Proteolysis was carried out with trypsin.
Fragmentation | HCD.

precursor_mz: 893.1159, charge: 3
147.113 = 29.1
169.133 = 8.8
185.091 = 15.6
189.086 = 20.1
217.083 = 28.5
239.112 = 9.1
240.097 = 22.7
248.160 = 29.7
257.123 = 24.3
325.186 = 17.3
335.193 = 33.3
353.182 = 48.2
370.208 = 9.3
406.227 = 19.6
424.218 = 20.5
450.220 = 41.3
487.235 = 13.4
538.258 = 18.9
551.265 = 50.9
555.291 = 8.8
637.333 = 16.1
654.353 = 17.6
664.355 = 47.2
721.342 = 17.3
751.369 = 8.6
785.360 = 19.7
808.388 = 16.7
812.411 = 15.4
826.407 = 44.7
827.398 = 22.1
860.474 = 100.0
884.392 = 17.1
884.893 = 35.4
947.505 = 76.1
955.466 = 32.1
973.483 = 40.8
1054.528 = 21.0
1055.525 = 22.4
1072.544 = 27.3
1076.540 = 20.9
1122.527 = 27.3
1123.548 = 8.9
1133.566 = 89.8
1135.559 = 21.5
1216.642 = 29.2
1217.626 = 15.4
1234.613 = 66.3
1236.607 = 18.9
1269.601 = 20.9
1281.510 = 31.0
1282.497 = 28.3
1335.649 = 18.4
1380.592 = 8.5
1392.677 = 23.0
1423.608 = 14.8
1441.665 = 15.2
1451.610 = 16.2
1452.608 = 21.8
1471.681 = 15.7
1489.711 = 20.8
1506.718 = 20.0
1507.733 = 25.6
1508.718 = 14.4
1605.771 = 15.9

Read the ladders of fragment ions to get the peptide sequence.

The precursor sits at m/z 893.1159 with charge 3+, so the neutral mass is 2676.326 Da.

The y series is read from the C-terminus and starts from water plus a proton (19.018):
y1 147.113: +128.095 = K
y(n) 450.220: +303.107 = a stretch that the mass alone does not identify
y(n) 551.265: +101.045 = T
y(n) 664.355: +113.090 = L/I
y(n) 860.474: +196.119 = a gap that could be P + V
y(n) 947.505: +87.031 = S
y(n) 1076.540: +129.035 = E
y(n) 1133.566: +57.026 = G
y(n) 1234.613: +101.047 = T
y(n) 1335.649: +101.036 = T
y(n) 1392.677: +57.028 = G
y(n) 1506.718: +114.041 = N
y(n) 1605.771: +99.053 = V
Between the last y ion and the whole peptide (MH+): 1071.56 = a stretch that the mass alone does not identify

b ladder (N-terminus first), start = proton (1.007):
b2 257.123: +256.116 = perhaps Q + Q
b3 370.208: +113.085 = L/I
b(n) 555.291: +185.083 = a gap that could be A + N, or G + Q
b(n) 654.353: +99.062 = V
b(n) 826.407: +172.054 = a gap that could be D + G
b(n) 973.483: +147.076 = F
b(n) 1072.544: +99.061 = V

What the steps support is {256.116}L{185.083}V{172.054}FVVNGTTGES{196.119}LT{303.107}K; they leave the rest open. Read L as L or I.

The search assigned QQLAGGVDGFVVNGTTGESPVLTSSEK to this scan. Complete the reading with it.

QQ weighs 256.117, for the gap of 256.116.
AGG weighs 185.080, for the gap of 185.083.
DG weighs 172.048, for the gap of 172.054.
PV weighs 196.121, for the gap of 196.119.
SSE weighs 303.107, for the gap of 303.107.
Calculated mass 2676.324 Da; observed 2676.326 Da.

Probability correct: 0.99
Peaks accounted for: 147.113 = y1, 185.091 = internal SP, 189.086 = internal TS, 217.083 = internal ES, 239.112 = b2-H2O, 240.097 = b2-NH3, 257.123 = b2, 353.182 = b3-NH3, 370.208 = b3, 424.218 = b4-NH3, 450.220 = y4, 538.258 = b6-NH3, 551.265 = y5, 555.291 = b6, 637.333 = b7-NH3, 654.353 = b7, 664.355 = y6, 751.369 = b8-H2O, 808.388 = b9-H2O, 826.407 = b9, 860.474 = y8, 947.505 = y9, 955.466 = b10-H2O, 973.483 = b10, 1054.528 = b11-H2O, 1055.525 = b11-NH3, 1072.544 = b11, 1076.540 = y10, 1133.566 = y11, 1234.613 = y12, 1335.649 = y13, 1392.677 = y14, 1489.711 = y15-NH3, 1506.718 = y15, 1507.733 = y15 isotope, 1605.771 = y16